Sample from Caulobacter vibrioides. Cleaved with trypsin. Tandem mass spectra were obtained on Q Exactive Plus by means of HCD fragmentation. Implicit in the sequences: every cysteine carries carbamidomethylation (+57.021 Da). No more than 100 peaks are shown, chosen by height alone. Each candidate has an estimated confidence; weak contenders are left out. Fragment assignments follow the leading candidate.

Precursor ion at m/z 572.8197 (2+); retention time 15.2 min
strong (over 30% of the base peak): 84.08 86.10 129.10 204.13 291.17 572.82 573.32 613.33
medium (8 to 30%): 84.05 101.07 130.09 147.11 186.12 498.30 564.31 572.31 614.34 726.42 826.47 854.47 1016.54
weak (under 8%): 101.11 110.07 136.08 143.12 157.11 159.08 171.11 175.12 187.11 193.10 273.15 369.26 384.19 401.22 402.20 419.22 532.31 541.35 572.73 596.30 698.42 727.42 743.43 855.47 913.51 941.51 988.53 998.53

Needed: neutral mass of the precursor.
The value is 1143.625 Da, the product of (m/z − 1.00728) and 2.

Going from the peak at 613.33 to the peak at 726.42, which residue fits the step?
Taking the difference yields 113.09, in agreement with leucine or isoleucine (L/I), residue mass 113.08.

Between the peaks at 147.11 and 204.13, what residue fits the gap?
Spacing 57.02 -> glycine (G), residue mass 57.02.

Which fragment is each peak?
147.11 [y1 +K] | 204.13 [y2 +G] | 291.17 [y3 +S] | 419.22 [y4 +Q] | 532.31 [y5 +I] | 988.53 [y9] | 369.26 [b3 +RVL] | 498.30 [b4 +E] | 613.33 [b5 +D] | 726.42 [b6 +I] | 854.47 [b7 +Q] | 941.51 [b8 +S] | 998.53 [b9 +G] | 129.10 [y1-H2O] | 130.09 [y1-NH3] | 186.12 [y2-H2O] | 187.11 [y2-NH3] | 273.15 [y3-H2O] | 401.22 [y4-H2O] | 402.20 [y4-NH3] | 596.30 [b5-NH3] | 698.42 [a6] | 826.47 [a7] | 913.51 [a8] | 564.31 [prec-NH3^2+] | 572.82 [prec^2+] | 84.05 [immonium E-H2O] | 84.08 [immonium K-NH3] | 86.10 [immonium L/I] | 101.07 [immonium Q] | 101.11 [immonium K] | 573.32 [prec^2+ M+1] | 614.34 [b5 M+1] | 727.42 [b6 M+1] | 855.47 [b7 M+1]

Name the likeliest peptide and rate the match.
* RVLEDIQSGK (secure, 99%)

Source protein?
Ketol-acid reductoisomerase (NADP(+)) (ilvC, B8GXW2), residues 277 to 286.